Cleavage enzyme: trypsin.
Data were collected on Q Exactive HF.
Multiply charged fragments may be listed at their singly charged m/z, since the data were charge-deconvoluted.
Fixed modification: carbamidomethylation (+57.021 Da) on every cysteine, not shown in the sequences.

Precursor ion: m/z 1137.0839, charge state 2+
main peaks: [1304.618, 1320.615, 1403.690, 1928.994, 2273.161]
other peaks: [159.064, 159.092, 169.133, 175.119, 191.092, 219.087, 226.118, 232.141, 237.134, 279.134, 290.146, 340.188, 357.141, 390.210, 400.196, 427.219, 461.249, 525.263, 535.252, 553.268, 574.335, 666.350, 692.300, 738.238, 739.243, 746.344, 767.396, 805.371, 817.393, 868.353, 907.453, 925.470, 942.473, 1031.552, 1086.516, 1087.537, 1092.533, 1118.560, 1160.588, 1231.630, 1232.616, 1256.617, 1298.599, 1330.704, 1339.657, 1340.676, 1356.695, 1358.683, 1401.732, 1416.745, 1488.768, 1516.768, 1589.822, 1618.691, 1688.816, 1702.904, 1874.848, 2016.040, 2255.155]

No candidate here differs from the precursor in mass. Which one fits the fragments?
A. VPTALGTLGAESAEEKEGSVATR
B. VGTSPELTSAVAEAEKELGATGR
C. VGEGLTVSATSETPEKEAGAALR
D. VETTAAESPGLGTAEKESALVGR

VGTSPELTSAVAEAEKELGATGR (B). For the b and y ions, the match counts are 3 for A, 15 for B, 4 for C and 3 for D.

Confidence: 98%
Peak labels: 175.119 y1 | 232.141 y2 | 340.188 PEL internal | 427.219 SPEL internal | 461.249 y5 | 553.268 b6-H2O | 574.335 y6 | 666.350 b7-H2O | 767.396 b8-H2O | 925.470 b10-H2O | 1031.552 y10 | 1087.537 y22 2+ | 1160.588 y11 | 1231.630 y12 | 1330.704 y13 | 1401.732 y14 | 1488.768 y15 | 1589.822 y16 | 1702.904 y17 | 1928.994 y19 | 2016.040 y20 | 2273.161 parent